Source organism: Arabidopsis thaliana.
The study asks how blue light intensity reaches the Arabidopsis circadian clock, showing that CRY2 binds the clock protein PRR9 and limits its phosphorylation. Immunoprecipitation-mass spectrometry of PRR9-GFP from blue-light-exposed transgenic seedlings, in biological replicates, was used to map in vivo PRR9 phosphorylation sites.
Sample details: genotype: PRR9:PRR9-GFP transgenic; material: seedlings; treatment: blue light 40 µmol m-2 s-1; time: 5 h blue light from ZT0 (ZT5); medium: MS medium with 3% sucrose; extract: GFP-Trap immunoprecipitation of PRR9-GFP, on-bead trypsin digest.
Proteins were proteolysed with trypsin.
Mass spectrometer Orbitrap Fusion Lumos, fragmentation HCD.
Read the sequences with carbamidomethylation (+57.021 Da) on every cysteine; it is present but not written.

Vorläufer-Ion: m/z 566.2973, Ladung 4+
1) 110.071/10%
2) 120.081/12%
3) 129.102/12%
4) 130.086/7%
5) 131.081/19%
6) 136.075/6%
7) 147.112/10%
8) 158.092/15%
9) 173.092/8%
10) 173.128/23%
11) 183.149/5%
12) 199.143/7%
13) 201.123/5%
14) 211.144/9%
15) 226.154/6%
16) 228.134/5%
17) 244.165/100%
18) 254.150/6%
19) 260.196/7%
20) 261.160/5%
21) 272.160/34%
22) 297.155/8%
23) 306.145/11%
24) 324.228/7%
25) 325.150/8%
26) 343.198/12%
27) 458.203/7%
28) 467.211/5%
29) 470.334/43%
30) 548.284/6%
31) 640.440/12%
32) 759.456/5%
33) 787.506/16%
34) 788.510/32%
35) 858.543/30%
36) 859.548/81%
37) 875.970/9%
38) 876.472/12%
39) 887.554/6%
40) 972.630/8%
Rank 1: TVSSHPTYEEMIKDAIVTLK
Conf.: high, 90%
Modified residues: none
Chemical formula: C100H164N24O33S
Mass error: -0.5 ppm
Cleavages seen: 6 of 19
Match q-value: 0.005
Neutral mass: 2261.160 Da
Stretches of unproven order: T1-V2, S3-H5, P6-I12, D14-T18
Matched peaks:
- Imm-H, 110.071
- y1-H2O, 129.102
- y1-NH3, 130.086
- Imm-Y, 136.075
- y1, 147.112
- a2, 173.128
- b2, 201.123
- y2, 260.196
- y7, 759.456
- y15++, 875.970
- y15++ M+1, 876.472
- y8, 887.554